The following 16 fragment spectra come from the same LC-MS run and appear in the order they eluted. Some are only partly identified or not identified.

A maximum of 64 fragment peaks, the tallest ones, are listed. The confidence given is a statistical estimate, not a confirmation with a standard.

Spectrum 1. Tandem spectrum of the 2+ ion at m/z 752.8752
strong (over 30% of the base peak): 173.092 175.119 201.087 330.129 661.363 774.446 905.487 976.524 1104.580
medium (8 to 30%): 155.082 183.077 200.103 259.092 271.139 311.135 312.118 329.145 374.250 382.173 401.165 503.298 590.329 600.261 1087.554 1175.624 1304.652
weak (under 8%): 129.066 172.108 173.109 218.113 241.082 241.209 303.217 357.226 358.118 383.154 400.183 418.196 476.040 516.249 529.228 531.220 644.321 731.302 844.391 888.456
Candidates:
1. AEEAQAMIASEAKR | 99%
Matched intensity: 95%
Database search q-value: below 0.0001
Neutral mass: 1503.736 Da
Peaks accounted for: {"internal AQ-CO": 172.108, "a2": 173.092, "y1": 175.119, "b2-H2O": 183.077, "internal AQ": 200.103, "b2": 201.087, "internal EE-H2O": 241.082, "internal EE": 259.092, "internal AQA": 271.139, "y2": 303.217, "internal EAQ-H2O": 311.135, "b3-H2O": 312.118, "internal EAQ": 329.145, "b3": 330.129, "y3-NH3": 357.226, "y3": 374.250, "b4-H2O": 383.154, "internal EAQA": 400.183, "b4": 401.165, "y4": 503.298, "b5": 529.228, "y5": 590.329, "b6": 600.261, "y12-NH3²⁺": 644.321, "y6": 661.363, "b7": 731.302, "y7": 774.446, "b8": 844.391, "y8-NH3": 888.456, "y8": 905.487, "y9": 976.524, "y10-NH3": 1087.554, "y10": 1104.580, "y11": 1175.624, "y12": 1304.652}

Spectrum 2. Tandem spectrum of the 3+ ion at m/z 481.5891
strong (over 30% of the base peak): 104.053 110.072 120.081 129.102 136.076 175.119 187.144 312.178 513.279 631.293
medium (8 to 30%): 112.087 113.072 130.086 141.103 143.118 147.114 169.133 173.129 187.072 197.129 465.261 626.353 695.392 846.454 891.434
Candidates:
1. RAVGELSVGFDHR | 90%
Matched intensity: 47%
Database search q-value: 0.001
Neutral mass: 1441.745 Da
Peaks accounted for: {"immonium H": 110.072, "immonium R-NH3": 112.087, "immonium F": 120.081, "y1": 175.119, "internal GE": 187.072, "y2": 312.178, "b5": 513.279, "y5": 631.293}

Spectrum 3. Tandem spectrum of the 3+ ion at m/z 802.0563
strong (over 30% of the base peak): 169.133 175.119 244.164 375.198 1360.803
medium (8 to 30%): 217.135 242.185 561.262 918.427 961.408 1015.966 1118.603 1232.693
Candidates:
1. LMTSAREEVAAQRAEAEADAER | 60%
Neutral mass: 2403.147 Da
Peaks accounted for: {"y1": 175.119, "a2": 217.135, "y3": 375.198, "y5": 561.262, "b8": 918.427}

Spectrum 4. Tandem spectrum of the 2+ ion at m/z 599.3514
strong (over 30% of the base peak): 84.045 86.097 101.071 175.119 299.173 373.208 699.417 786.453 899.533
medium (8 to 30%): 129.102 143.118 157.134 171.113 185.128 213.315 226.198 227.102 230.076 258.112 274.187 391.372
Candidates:
1. VAQLSGGPTVIR | 90%
Matched intensity: 72%
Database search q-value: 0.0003
Neutral mass: 1196.688 Da
Peaks accounted for: {"immonium Q-NH3": 84.045, "immonium L/I": 86.097, "immonium Q": 101.071, "a2": 143.118, "b2": 171.113, "y1": 175.119, "b3": 299.173, "y7": 699.417, "y8": 786.453, "y9": 899.533}

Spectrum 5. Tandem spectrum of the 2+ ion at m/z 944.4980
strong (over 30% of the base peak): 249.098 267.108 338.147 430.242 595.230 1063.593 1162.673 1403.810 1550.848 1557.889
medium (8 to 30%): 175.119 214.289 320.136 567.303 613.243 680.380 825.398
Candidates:
1. EHAM(ox)GAIVNGIVLHGPTR | 99%
Matched intensity: 97%
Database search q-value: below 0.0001
Neutral mass: 1886.981 Da
Peaks accounted for: {"y1": 175.119, "b2-H2O": 249.098, "b2": 267.108, "b3-H2O": 320.136, "b3": 338.147, "y4": 430.242, "y5": 567.303, "b6-H2O": 595.230, "b6": 613.243, "y6": 680.380, "b8": 825.398, "y10": 1063.593, "y11": 1162.673, "y14": 1403.810, "y15": 1550.848, "y16-CH4SO": 1557.889}

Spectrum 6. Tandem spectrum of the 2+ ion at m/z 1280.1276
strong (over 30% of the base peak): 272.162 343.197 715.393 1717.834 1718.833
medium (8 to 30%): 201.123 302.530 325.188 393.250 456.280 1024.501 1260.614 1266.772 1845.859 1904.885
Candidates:
1. SIAAIAEGEPC(cam)VTHVGHDGAGHFVK | 90%
Matched intensity: 82%
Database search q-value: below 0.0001
Source protein: 6-phosphogluconate dehydrogenase, decarboxylating (gndA, A0AAJ5VDA5)
Protein positions: 161-185
Neutral mass: 2558.241 Da
Peaks accounted for: {"b2": 201.123, "b3": 272.162, "b4-H2O": 325.188, "b4": 343.197, "y3": 393.250, "b5": 456.280, "y7": 715.393, "y10": 1024.501, "y12": 1260.614, "y16": 1717.834, "y16 isotope": 1718.833}

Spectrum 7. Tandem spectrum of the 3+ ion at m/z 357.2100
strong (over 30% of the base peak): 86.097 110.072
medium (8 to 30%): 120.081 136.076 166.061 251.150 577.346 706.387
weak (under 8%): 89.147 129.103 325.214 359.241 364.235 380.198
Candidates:
1. LIHEFAARI | 45%
2. LIHEFAARL | 45%
The sequence fits with Ile and with Leu.
Neutral mass: 1068.608 Da
Peaks accounted for (best match): {"immonium L/I": 86.097, "immonium H": 110.072, "immonium F": 120.081, "internal IH": 251.150, "y3": 359.241, "b3": 364.235, "y5": 577.346, "y6": 706.387}

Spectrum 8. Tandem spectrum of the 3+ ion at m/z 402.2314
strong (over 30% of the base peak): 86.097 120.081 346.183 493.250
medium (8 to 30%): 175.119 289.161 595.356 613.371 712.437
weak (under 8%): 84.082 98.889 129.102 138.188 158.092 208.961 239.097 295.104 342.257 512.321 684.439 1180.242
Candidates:
1. RILETVFGGGR | 99%
Matched intensity: 85%
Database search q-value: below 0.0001
Neutral mass: 1203.672 Da
Peaks accounted for: {"immonium L/I": 86.097, "immonium F": 120.081, "y1-NH3": 158.092, "y1": 175.119, "y3": 289.161, "y4": 346.183, "y5": 493.250, "b4": 512.321, "b5-H2O": 595.356, "b5": 613.371, "a6": 684.439, "b6": 712.437}

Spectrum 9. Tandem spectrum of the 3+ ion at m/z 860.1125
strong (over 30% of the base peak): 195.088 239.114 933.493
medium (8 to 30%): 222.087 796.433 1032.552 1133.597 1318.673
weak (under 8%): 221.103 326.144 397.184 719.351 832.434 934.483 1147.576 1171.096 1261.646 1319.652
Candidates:
1. THSAGSLRAEHIGQTVTLSGWVDR | 90%
Matched intensity: 74%
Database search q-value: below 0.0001
Source protein: Aspartate--tRNA ligase (aspS, A0ACD4B8C9)
Protein positions: 4-27
Neutral mass: 2577.316 Da
Peaks accounted for: {"b2-H2O": 221.103, "b2": 239.114, "b3": 326.144, "b4": 397.184, "y6": 719.351, "y7": 832.434, "y8": 933.493, "y9": 1032.552, "y10": 1133.597, "b11": 1147.576, "y11": 1261.646, "y12": 1318.673}

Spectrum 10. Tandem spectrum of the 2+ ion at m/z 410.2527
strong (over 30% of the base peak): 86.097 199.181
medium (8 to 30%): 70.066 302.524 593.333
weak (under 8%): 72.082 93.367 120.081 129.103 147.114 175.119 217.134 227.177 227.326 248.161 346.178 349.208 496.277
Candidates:
1. LLPFTTK | 99%
Matched intensity: 88%
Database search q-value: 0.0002
Neutral mass: 818.491 Da
Peaks accounted for: {"immonium P": 70.066, "immonium L/I": 86.097, "immonium F": 120.081, "y1-H2O": 129.103, "y1": 147.114, "a2": 199.181, "b2": 227.177, "y2": 248.161, "internal PFT": 346.178, "y3": 349.208, "y4": 496.277, "y5": 593.333}

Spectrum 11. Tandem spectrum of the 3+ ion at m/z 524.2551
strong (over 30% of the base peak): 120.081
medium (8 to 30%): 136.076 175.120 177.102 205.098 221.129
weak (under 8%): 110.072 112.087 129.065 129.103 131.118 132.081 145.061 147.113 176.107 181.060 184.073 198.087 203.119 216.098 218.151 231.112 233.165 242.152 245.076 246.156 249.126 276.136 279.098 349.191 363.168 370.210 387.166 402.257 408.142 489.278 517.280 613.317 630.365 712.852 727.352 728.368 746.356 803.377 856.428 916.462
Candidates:
1. FGSGAFMQDIDRAR | 90%
Matched intensity: 62%
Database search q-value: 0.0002
Neutral mass: 1569.743 Da
Peaks accounted for: {"immonium R-NH3": 112.087, "immonium F": 120.081, "internal GA": 129.065, "internal GS": 145.061, "y1": 175.120, "a2": 177.102, "internal SGA-H2O": 198.087, "b2": 205.098, "internal SGA": 216.098, "y2": 246.156, "internal GAF": 276.136, "internal SGAF": 363.168, "y3": 402.257, "y4": 517.280, "y5": 630.365, "y6-NH3": 728.368, "y7-NH3": 856.428}

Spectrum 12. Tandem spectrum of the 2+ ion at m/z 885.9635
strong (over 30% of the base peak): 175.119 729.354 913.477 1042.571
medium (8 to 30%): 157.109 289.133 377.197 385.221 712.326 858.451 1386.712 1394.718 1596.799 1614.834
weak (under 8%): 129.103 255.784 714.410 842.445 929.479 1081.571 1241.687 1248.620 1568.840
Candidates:
1. RVETAGDLAPALAEAMR | 99%
Matched intensity: 93%
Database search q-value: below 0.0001
Neutral mass: 1769.912 Da
Peaks accounted for: {"y1-H2O": 157.109, "y1": 175.119, "y2-NH3": 289.133, "y3": 377.197, "b3": 385.221, "b7-NH3": 712.326, "b7": 729.354, "b8": 842.445, "y8": 858.451, "b9": 913.477, "y9": 929.479, "y10": 1042.571, "b11": 1081.571, "y14": 1386.712, "b14": 1394.718, "b16": 1596.799, "y16": 1614.834}

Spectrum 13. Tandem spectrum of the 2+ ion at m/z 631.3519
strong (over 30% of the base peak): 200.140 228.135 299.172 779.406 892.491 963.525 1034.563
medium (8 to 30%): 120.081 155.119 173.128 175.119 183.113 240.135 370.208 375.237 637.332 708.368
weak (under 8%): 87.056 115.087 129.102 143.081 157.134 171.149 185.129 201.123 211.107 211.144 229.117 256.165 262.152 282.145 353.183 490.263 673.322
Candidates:
1. NLAAIAAFDLSR | 99%
Matched intensity: 94%
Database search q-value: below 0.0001
Neutral mass: 1260.689 Da
Peaks accounted for: {"a1": 87.056, "internal AA-CO": 115.087, "immonium F": 120.081, "internal AA": 143.081, "internal LA-CO": 157.134, "internal LS-CO": 173.128, "y1": 175.119, "internal LS-H2O": 183.113, "internal LA": 185.129, "a2": 200.140, "internal LS": 201.123, "b2-NH3": 211.107, "b2": 228.135, "internal DL": 229.117, "internal LAA": 256.165, "y2": 262.152, "b3-NH3": 282.145, "b3": 299.172, "b4-NH3": 353.183, "b4": 370.208, "y3": 375.237, "y4": 490.263, "y5": 637.332, "y6": 708.368, "y7": 779.406, "y8": 892.491, "y9": 963.525, "y10": 1034.563}

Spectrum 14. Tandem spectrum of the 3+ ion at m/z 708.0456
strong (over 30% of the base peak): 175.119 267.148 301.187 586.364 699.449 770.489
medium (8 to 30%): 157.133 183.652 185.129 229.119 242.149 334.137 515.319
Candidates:
1. GALDPEARDDAGALALANILR | 90%
Matched intensity: 67%
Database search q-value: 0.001
Neutral mass: 2121.115 Da
Peaks accounted for: {"internal AL-CO": 157.133, "y1": 175.119, "internal AL": 185.129, "internal LD": 229.119, "b3": 242.149, "y5": 586.364, "y6": 699.449, "y7": 770.489}

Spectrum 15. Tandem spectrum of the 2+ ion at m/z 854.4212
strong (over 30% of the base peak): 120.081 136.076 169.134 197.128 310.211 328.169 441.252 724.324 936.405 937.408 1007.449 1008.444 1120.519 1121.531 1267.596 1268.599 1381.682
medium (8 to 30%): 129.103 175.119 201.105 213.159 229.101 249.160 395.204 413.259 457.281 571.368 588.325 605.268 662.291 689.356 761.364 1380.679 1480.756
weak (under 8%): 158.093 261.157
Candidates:
1. MPVLFLAPDAEEYGR | 99%
Matched intensity: 69%
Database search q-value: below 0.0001
Neutral mass: 1706.828 Da
Peaks accounted for: {"immonium F": 120.081, "immonium Y": 136.076, "y1-NH3": 158.093, "internal PV-CO": 169.134, "y1": 175.119, "internal PV": 197.128, "a2": 201.105, "internal VL": 213.159, "b2": 229.101, "internal LF": 261.157, "internal PVL": 310.211, "b3": 328.169, "y3": 395.204, "a4": 413.259, "b4": 441.252, "internal PVLF": 457.281, "b5": 588.325, "y6": 724.324, "y8": 936.405, "y8 isotope": 937.408, "y9": 1007.449, "y10": 1120.519, "y11": 1267.596, "y12": 1380.679}

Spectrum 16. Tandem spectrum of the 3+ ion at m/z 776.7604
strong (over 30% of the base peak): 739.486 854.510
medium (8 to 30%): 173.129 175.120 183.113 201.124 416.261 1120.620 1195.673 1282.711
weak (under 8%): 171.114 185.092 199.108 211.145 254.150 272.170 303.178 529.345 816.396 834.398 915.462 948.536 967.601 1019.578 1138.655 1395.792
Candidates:
1. VTATGTTMAVLSGGNIDPLLLQR | 99%
Matched intensity: 90%
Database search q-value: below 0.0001
Neutral mass: 2327.259 Da
Peaks accounted for: {"internal AV": 171.114, "a2": 173.129, "y1": 175.120, "b2-H2O": 183.113, "b2": 201.124, "internal PL": 211.145, "b3-H2O": 254.150, "y2": 303.178, "y3": 416.261, "y4": 529.345, "y6": 739.486, "b9-H2O": 816.396, "b9": 834.398, "y7": 854.510, "b10-H2O": 915.462, "y8": 967.601, "y10": 1138.655, "y11": 1195.673, "y12": 1282.711, "y13": 1395.792}

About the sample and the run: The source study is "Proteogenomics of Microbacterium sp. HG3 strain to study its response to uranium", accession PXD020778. The sample was obtained from Microbacterium sp. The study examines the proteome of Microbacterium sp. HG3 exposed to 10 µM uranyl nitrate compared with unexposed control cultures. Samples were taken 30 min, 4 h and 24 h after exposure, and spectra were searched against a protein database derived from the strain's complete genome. The sample: strain: HG3. Cleavage enzyme: trypsin. Acquired on Q Exactive HF.